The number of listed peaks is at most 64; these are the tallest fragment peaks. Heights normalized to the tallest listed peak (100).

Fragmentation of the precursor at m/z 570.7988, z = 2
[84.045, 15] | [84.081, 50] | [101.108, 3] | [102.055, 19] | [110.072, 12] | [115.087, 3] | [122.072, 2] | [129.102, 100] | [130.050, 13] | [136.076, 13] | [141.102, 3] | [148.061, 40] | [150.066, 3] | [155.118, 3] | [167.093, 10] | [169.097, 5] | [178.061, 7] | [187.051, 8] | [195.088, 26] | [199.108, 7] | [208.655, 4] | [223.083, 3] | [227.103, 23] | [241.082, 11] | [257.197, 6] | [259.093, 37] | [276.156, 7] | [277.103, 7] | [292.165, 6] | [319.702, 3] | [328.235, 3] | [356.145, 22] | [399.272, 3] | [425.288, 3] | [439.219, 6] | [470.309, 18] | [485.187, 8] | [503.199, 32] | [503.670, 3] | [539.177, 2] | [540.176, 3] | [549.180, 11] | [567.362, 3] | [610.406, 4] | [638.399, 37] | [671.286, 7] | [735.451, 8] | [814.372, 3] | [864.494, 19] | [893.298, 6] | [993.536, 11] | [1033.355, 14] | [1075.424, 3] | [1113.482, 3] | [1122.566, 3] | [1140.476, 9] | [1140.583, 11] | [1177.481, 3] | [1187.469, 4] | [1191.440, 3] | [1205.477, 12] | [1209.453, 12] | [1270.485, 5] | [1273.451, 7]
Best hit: KKAAAPAPEEE
Confidence: 99%
Calculated mass: 1139.5823 Da
Precursor error: +0.7 ppm
Share of listed intensity explained: 50%
Source protein: Elongation factor 1-gamma (EEF1G, P26641)
Position in protein: 252-262
Observed mass: 1139.583 Da
Residues the ladder does not order: none
Peak identities: imm. E-H2O = 84.045, imm. K-NH3 = 84.081, a1 = 101.108, imm. E = 102.055, y1-H2O = 130.050, y1 = 148.061, b2 = 257.197, y2-H2O = 259.093, y2 = 277.103, b7^2 = 319.702, b3 = 328.235, internal-PEE = 356.145, b4 = 399.272, b5 = 470.309, y4-H2O = 485.187, y4 = 503.199, b6 = 567.362, a7 = 610.406, b7 = 638.399, y6 = 671.286, b8 = 735.451, b9 = 864.494, b10 = 993.536, parent = 1140.583

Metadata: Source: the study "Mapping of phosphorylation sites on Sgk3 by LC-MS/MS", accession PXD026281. This one is from Homo sapiens. The sample: strain: HEK 293T cells (expression host); material: purified recombinant Sgk3 protein; extract: GluC digest. Digestion: Glu-C. Mass spectrometer used: Q Exactive. Fragments with a clear isotope pattern were recalculated as singly charged ions.